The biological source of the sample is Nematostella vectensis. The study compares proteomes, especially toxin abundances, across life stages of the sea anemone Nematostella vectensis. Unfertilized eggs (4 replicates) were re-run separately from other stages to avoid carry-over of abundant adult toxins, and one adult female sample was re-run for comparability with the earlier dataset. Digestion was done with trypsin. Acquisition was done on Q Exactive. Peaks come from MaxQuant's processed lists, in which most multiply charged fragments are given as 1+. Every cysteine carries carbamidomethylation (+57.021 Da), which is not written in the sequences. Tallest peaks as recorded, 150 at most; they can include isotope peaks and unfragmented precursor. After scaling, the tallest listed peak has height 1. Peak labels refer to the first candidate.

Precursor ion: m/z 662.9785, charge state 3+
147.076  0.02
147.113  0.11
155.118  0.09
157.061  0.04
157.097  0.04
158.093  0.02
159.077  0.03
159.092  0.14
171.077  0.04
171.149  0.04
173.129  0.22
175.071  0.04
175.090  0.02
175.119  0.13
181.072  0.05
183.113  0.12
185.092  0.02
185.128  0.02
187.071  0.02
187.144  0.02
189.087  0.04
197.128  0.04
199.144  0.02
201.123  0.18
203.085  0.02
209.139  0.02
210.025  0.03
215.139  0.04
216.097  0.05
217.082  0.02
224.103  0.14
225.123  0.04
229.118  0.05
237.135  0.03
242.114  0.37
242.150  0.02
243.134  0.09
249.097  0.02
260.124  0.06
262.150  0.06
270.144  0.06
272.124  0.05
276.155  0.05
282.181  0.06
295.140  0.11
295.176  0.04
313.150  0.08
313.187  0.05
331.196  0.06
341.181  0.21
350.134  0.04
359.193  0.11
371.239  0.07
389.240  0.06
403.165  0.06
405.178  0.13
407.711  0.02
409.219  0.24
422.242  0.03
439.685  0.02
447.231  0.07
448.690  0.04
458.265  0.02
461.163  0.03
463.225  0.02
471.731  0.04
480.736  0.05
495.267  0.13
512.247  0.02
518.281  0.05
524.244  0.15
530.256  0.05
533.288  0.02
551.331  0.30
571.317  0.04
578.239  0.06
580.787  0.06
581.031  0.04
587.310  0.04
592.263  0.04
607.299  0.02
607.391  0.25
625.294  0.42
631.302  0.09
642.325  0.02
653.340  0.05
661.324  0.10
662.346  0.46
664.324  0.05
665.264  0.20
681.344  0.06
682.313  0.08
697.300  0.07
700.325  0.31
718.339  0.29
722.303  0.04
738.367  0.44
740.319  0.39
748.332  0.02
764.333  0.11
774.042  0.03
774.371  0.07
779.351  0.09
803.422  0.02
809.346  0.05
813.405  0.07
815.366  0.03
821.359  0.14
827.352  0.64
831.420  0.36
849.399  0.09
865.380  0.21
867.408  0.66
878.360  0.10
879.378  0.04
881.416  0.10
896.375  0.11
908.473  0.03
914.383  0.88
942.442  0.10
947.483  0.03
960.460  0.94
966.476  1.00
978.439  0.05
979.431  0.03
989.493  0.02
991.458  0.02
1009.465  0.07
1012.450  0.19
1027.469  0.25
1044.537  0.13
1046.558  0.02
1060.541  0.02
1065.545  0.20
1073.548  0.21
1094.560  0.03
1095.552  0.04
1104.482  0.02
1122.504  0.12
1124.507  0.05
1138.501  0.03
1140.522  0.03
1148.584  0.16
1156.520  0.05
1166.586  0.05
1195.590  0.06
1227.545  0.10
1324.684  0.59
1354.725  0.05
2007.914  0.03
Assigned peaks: y1 (175.119); y2 (262.150); y3 (409.219); y4 (524.244); y5 (625.294); y5(2+) (313.150); y6 (740.319); y7 (827.352); y8 (914.383); y9 (1027.469); y10 (1156.520); b5 (530.256); b6 (631.302); b7 (718.339); b8 (831.420); b9 (960.460); b9(2+) (480.736); b10 (1073.548); b11(2+) (580.787); y1-NH3 (158.093); y6-H2O (722.303); y7-H2O (809.346); y7-H2O(2+) (405.178); y8-H2O (896.375); y8-H2O(2+) (448.690); y9-H2O (1009.465); y10-H2O (1138.501); b5-H2O (512.247); b7-H2O (700.325); b8-H2O (813.405); b9-H2O(2+) (471.731); a8 (803.422); int SS-CO (147.076); int SS-H2O (157.061); int GE-CO (159.077); int TS-H2O (171.077); int SL-CO (173.129); int SS (175.071); int SL-H2O (183.113); int GE (187.071); int TS (189.087); int SL (201.123); int LE-CO (215.139); int SQ (216.097); int ES (217.082); int LE-H2O (225.123); int LE (243.134); int DFS (350.134)
Top hit: KGESQTSLELSSDTDFSR
Assignment confidence: 99%
Molecular formula: C81H131N23O35
Precursor error: -2.1 ppm
Matched intensity: 42%
Precursor neutral mass: 1985.914 Da
Order taken from the database: K1-Q5